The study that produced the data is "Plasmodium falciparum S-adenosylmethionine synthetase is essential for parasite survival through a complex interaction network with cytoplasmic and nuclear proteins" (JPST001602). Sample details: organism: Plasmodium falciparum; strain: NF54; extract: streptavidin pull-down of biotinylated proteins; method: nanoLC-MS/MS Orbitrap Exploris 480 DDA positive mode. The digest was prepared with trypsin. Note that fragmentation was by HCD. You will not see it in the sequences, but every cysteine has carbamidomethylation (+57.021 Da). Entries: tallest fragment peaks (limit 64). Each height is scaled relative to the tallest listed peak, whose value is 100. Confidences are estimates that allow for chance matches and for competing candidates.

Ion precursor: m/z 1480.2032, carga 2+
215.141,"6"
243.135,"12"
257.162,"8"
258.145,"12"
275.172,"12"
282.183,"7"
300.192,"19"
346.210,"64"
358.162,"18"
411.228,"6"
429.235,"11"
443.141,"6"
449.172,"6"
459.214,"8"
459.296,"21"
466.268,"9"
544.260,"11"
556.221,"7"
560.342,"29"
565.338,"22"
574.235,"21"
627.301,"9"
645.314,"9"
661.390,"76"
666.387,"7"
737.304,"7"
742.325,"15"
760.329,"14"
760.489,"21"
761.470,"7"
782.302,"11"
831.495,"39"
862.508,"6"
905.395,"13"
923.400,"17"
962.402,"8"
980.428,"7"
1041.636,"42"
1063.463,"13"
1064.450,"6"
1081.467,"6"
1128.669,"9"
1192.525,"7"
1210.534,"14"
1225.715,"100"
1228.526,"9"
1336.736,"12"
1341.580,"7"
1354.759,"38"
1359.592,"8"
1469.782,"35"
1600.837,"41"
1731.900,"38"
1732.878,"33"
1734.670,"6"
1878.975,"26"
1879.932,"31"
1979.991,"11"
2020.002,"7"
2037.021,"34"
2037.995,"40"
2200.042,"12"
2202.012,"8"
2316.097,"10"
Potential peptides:
- SVLEDTDYGTFMMDEPSPIAVTTIAQK | confident, 99%
PTMs: none
Molecular formula: C129H203N29O46S2
Calculated mass: 2958.3878 Da
Precursor error: +1.4 ppm
Intensity explained: 77%
Bond coverage: 21 of 26
Order not fixed by the main ion series: S1-L3, P18-I19, A20-V21, Q26-K27
Fragment annotation: 215.141 is int TI; 243.135 is int LE; 257.162 is y2-H2O; 258.145 is y2-NH3; 275.172 is y2; 282.183 is b3-H2O; 300.192 is b3; 346.210 is y3; 358.162 is int LED; 411.228 is b4-H2O; 429.235 is b4; 459.296 is y4; 466.268 is int PSPIA; 544.260 is b5; 560.342 is y5; 565.338 is int PSPIAV; 627.301 is b6-H2O; 645.314 is b6; 661.390 is y6; 742.325 is b7-H2O; 760.329 is b7; 831.495 is y8; 905.395 is b8-H2O; 923.400 is b8; 962.402 is b9-H2O; 980.428 is b9; 1041.636 is y10; 1063.463 is b10-H2O; 1081.467 is b10; 1128.669 is y11; 1210.534 is b11-H2O; 1225.715 is y12; 1228.526 is b11; 1336.736 is y13-H2O; 1341.580 is b12-H2O; 1354.759 is y13; 1359.592 is b12; 1469.782 is y14; 1600.837 is y15; 1731.900 is y16; 1734.670 is b15; 1979.991 is y18; 2020.002 is y19-NH3; 2037.021 is y19; 2200.042 is y20